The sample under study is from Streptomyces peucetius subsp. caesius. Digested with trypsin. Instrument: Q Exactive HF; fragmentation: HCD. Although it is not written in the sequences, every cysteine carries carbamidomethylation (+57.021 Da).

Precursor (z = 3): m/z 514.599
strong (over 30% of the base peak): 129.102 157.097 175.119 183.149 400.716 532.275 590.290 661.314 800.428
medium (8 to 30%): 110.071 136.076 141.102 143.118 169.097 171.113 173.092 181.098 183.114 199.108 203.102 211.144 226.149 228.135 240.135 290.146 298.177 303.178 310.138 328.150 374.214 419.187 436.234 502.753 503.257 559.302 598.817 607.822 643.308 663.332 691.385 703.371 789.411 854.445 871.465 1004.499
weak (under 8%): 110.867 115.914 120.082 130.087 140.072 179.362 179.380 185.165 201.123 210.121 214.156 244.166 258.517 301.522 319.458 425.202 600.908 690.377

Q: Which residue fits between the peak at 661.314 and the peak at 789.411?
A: For a gap of 128.097, the match is lysine (K), with residue mass 128.095.

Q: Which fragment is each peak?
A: y1 +R = 175.12; y2 +D = 290.15; y3 +E = 419.19; y4 +I = 532.28; y5 +E = 661.31; y6 +K = 789.41; y8 +SQ = 1004.50; y8 2+ = 502.75; y9 2+ +L = 559.30; y10 2+ +P = 607.82; b2 +PT = 199.11; b3 +E = 328.15; b4 +P = 425.20; y5-H2O = 643.31; y10-H2O 2+ = 598.82; y11-H2O 2+ = 663.33; b2-H2O = 181.10; b3-H2O = 310.14; a2 = 171.11; PLS internal = 298.18

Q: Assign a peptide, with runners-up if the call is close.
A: PTEPLSQKEIEDR
Match confidence: 99%
Probably mixed in: GVAPISEAAGR (2+), giving b2 = 157.10; b3 = 228.14; y3 = 303.18; y4 = 374.21; y5 = 503.26; y6 = 590.29; y7 = 703.37; y8 = 800.43; y9 = 871.47